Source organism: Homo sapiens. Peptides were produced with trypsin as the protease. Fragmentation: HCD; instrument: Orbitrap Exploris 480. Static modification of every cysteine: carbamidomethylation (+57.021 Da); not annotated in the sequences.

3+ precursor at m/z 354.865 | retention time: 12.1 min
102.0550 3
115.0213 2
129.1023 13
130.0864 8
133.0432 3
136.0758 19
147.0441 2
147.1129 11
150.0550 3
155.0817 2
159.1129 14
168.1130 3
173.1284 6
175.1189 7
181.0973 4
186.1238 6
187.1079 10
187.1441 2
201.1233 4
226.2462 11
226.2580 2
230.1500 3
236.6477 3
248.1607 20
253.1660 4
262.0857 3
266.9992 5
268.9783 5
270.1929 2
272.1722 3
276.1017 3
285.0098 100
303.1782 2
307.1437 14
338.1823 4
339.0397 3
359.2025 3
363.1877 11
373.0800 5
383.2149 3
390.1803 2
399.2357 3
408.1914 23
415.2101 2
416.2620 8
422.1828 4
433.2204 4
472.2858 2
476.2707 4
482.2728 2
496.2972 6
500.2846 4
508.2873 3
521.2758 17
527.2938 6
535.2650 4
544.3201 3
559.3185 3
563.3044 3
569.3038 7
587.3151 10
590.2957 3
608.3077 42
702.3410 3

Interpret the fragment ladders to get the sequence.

For precursor m/z 354.865 and charge 3+: neutral mass 1061.573 Da.

y ions read from the C-terminal end; the starting point is water plus a proton (19.018):
y1 147.1129: +128.0951 = K
y2 248.1607: +101.0478 = T
y3 363.1877: +115.0270 = D
y4 476.2707: +113.0830 = L/I
y5 563.3044: +87.0337 = S
From the final y ion to the full peptide (MH+): 499.28 = residues not identified by this step

b-ion ladder, read starting at the N-terminus, from a single proton (1.007):
b2 270.1929: +269.1856 = a gap, perhaps L/I + R
b3 399.2357: +129.0428 = E
b4 500.2846: +101.0489 = T
b5 587.3151: +87.0305 = S

These singly charged ions give only part of the sequence: [269.1856]ETSLDTK. I and L are not distinguished.

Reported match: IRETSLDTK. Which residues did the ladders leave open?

The gap of 269.1856 is IR, calculated 269.185.
The whole peptide comes to 1061.572 Da, against 1061.573 measured.

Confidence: 99%
Interpreted peaks: E immonium = 102.0550 | y1-H2O = 129.1023 | y1-NH3 = 130.0864 | y1 = 147.1129 | y2-H2O = 230.1500 | y2 = 248.1607 | b2-NH3 = 253.1660 | b2 = 270.1929 | y3 = 363.1877 | b3 = 399.2357 | a4 = 472.2858 | y4 = 476.2707 | b4-H2O = 482.2728 | b4 = 500.2846 | a5 = 559.3185 | y5 = 563.3044 | b5-H2O = 569.3038 | b5 = 587.3151